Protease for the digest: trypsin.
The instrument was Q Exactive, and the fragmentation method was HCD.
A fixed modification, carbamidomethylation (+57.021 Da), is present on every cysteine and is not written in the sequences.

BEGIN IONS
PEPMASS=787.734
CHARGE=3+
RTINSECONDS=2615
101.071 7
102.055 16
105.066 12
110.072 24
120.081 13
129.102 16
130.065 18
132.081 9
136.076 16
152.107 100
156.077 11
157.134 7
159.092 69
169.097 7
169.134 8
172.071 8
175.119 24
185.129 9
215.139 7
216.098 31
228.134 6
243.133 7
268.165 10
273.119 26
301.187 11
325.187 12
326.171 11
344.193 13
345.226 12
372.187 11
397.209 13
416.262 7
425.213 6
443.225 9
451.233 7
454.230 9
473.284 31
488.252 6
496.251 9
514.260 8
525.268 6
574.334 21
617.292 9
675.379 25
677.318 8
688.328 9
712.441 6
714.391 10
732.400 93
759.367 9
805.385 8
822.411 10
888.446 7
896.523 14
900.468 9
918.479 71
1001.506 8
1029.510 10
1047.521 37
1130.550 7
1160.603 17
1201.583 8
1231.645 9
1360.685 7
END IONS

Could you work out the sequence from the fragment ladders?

In neutral form, the 3+ precursor at m/z 787.734 has a mass of 2360.180 Da.

y series, reading in from the C-terminus, initial value water plus a proton (19.018):
y1 175.119: +156.101 = R
y3 345.226: +170.107 = a gap, perhaps A + V, or G + L/I
y4 416.262: +71.036 = A
y5 473.284: +57.022 = G
y6 574.334: +101.050 = T
y7 675.379: +101.045 = T
y8 732.400: +57.021 = G
y9 918.479: +186.079 = W
y10 1047.521: +129.042 = E
y11 1160.603: +113.082 = L/I
y12 1231.645: +71.042 = A
y13 1360.685: +129.040 = E
Step from the final y ion to the whole peptide (MH+): 1000.50 = an open gap

b series, N-terminal end first, starting from the mass of a proton (1.007):
b2 216.098: +215.091 = a gap, perhaps N + T, or Q + S
b3 273.119: +57.021 = G
b4 372.187: +99.068 = V
b5 443.225: +71.038 = A
b6 514.260: +71.035 = A
b(n) 805.385: +291.125 = a gap, perhaps Q + Y
b(n) 1001.506: +196.121 = a gap, perhaps P + V
b(n) 1130.550: +129.044 = E
b(n) 1201.583: +71.033 = A

Sequence with mass gaps: <215.091>GVAA<291.125><196.121>EALEWGTTGA<170.107>R. L = Leu or Ile.

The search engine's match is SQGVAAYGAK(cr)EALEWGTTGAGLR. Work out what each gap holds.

SQ weighs 215.091, for the gap of 215.091.
YGA weighs 291.122, for the gap of 291.125.
K(cr) weighs 196.121, for the gap of 196.121.
GL weighs 170.106, for the gap of 170.107.
Its calculated mass is 2360.176 Da, and the precursor gives 2360.180.

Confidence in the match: firm, 99%
Peak identities: imm. Q at 101.071 | imm. E at 102.055 | imm. Y at 136.076 | internal AL-CO at 157.134 | imm. W at 159.092 | y(1) at 175.119 | internal AL at 185.129 | internal LE-CO at 215.139 | b(2) at 216.098 | internal GVA at 228.134 | internal LE at 243.133 | internal AK(cr) at 268.165 | b(3) at 273.119 | internal GAK(cr) at 325.187 | internal K(cr)E at 326.171 | a(4) at 344.193 | y(3) at 345.226 | b(4) at 372.187 | internal AK(cr)E at 397.209 | y(4) at 416.262 | b(5)-H2O at 425.213 | b(5) at 443.225 | y(9)-NH3^2 at 451.233 | internal GAK(cr)E at 454.230 | y(5) at 473.284 | internal YGAK(cr) at 488.252 | b(6)-H2O at 496.251 | b(6) at 514.260 | y(6) at 574.334 | y(7) at 675.379 | y(8)-H2O at 714.391 | y(8) at 732.400 | b(9) at 805.385 | y(9)-H2O at 900.468 | y(9) at 918.479 | b(10) at 1001.506 | y(10)-H2O at 1029.510 | y(10) at 1047.521 | b(11) at 1130.550 | y(11) at 1160.603 | b(12) at 1201.583 | y(12) at 1231.645 | y(13) at 1360.685